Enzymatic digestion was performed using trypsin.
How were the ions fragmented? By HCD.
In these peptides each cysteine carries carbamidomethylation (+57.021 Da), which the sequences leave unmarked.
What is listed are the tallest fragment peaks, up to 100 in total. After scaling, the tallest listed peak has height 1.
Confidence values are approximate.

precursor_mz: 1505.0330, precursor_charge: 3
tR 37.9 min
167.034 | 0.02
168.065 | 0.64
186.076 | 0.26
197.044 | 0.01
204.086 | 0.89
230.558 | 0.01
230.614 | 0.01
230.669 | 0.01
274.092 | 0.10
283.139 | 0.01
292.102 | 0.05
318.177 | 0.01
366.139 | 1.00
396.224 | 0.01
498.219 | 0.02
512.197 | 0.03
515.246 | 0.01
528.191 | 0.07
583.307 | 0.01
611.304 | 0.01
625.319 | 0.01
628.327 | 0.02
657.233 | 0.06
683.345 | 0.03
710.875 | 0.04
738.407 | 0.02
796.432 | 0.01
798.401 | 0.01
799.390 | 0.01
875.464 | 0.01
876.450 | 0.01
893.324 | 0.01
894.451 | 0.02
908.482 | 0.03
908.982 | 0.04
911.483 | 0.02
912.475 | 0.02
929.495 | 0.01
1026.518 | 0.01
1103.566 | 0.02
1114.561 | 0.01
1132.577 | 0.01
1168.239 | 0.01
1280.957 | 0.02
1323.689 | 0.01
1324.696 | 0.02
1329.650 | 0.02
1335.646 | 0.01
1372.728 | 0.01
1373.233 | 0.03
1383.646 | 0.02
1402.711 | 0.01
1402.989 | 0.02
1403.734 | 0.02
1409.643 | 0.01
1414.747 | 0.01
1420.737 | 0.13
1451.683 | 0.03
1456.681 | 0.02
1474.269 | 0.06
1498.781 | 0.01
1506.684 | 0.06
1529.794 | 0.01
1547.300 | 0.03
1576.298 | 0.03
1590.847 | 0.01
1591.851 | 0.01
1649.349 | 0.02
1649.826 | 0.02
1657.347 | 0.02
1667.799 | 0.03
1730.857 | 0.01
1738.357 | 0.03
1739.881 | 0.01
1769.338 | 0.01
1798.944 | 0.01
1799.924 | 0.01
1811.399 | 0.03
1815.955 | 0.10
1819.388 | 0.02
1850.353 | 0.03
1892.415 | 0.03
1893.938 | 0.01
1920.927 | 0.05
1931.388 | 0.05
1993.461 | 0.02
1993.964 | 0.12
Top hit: IADTNITSIPQGLPPSLTELHLDGNK carrying about 1769 Da of N-glycan of unsettled composition, 90%
Precursor neutral mass: 4512.077 Da
Peaks accounted for: 168.065 = HexNAc-2H2O oxonium | 186.076 = HexNAc-H2O oxonium | 204.086 = HexNAc oxonium | 283.139 = int. PQG | 318.177 = y3 | 366.139 = HexHexNAc oxonium | 396.224 = int. IPQG | 498.219 = b5-NH3 | 512.197 = HexHexNAcFuc oxonium | 515.246 = b5 | 528.191 = Hex2HexNAc oxonium | 611.304 = b6-NH3 | 625.319 = int. PPSLTE | 628.327 = b6 | 683.345 = y6 | 710.875 = y13^2 | 796.432 = y7 | 798.401 = b8-H2O | 799.390 = b8-NH3 | 908.482 = y17^2 | 908.982 = y17^2+i | 911.483 = b9-H2O | 912.475 = b9-NH3 | 929.495 = b9 | 1026.518 = y9 | 1323.689 = y12 | 1324.696 = b13 | 1372.728 = Y0^2 | 1373.233 = Y0^2+i | 1403.734 = b14-H2O | 1420.737 = y13 | 1474.269 = Y1^2 | 1547.300 = Y1+Fuc^2 | 1590.847 = y15 | 1591.851 = y15+i | 1798.944 = y17-NH3 | 1815.955 = y17